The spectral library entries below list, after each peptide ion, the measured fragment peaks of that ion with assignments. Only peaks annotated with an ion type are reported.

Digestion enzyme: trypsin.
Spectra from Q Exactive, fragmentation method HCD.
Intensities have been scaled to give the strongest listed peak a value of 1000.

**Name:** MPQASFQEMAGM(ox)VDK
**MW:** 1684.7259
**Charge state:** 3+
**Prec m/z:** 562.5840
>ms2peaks
mz:120.081; abundance:1000; assignment:imm. F
mz:129.066; abundance:91; assignment:int AG
mz:129.102; abundance:244; assignment:y1-H2O
mz:130.086; abundance:129; assignment:y1-NH3
mz:147.113; abundance:233; assignment:y1
mz:203.085; abundance:29; assignment:int MA
mz:205.065; abundance:76; assignment:int GM(ox)
mz:226.119; abundance:299; assignment:int PQ
mz:258.109; abundance:46; assignment:int QE
mz:262.140; abundance:215; assignment:y2
mz:276.102; abundance:84; assignment:int AGM(ox)
mz:297.156; abundance:181; assignment:int PQA
mz:357.160; abundance:72; assignment:b3
mz:361.208; abundance:113; assignment:y3
mz:428.198; abundance:74; assignment:b4
mz:497.218; abundance:48; assignment:b5-H2O
mz:501.268; abundance:151; assignment:y5-CH4SO
mz:515.229; abundance:153; assignment:b5
mz:565.265; abundance:152; assignment:y5
mz:572.304; abundance:254; assignment:y6-CH4SO
mz:636.304; abundance:236; assignment:y6
mz:644.289; abundance:77; assignment:b6-H2O
mz:662.297; abundance:32; assignment:b6
mz:703.347; abundance:62; assignment:y7-CH4SO
mz:767.345; abundance:31; assignment:y7
mz:919.401; abundance:28; assignment:b8
Assignment confidence: confident

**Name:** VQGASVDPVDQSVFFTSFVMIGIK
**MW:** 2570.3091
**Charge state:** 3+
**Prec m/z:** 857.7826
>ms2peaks
mz:185.092; abundance:193; assignment:int DP-CO
mz:187.108; abundance:186; assignment:int SV
mz:197.128; abundance:356; assignment:int PV
mz:211.108; abundance:385; assignment:b2-NH3
mz:213.087; abundance:215; assignment:int DP
mz:228.134; abundance:1000; assignment:b2
mz:244.093; abundance:385; assignment:int DQ
mz:249.123; abundance:184; assignment:int FT
mz:285.155; abundance:346; assignment:b3
mz:312.155; abundance:677; assignment:int VDP
mz:317.218; abundance:823; assignment:y3
mz:334.176; abundance:255; assignment:int SVF
mz:356.192; abundance:302; assignment:b4
mz:427.182; abundance:206; assignment:int DPVD
mz:430.302; abundance:507; assignment:y4
mz:440.214; abundance:473; assignment:int PVDQ
mz:524.281; abundance:228; assignment:b6-H2O
mz:527.248; abundance:213; assignment:int PVDQS
mz:542.291; abundance:242; assignment:b6
mz:561.342; abundance:407; assignment:y5
mz:657.321; abundance:594; assignment:b7
mz:660.412; abundance:192; assignment:y6
mz:807.484; abundance:249; assignment:y7
mz:894.515; abundance:270; assignment:y8
mz:995.560; abundance:472; assignment:y9
mz:1142.631; abundance:262; assignment:y10
mz:1289.696; abundance:404; assignment:y11
Assignment confidence: confident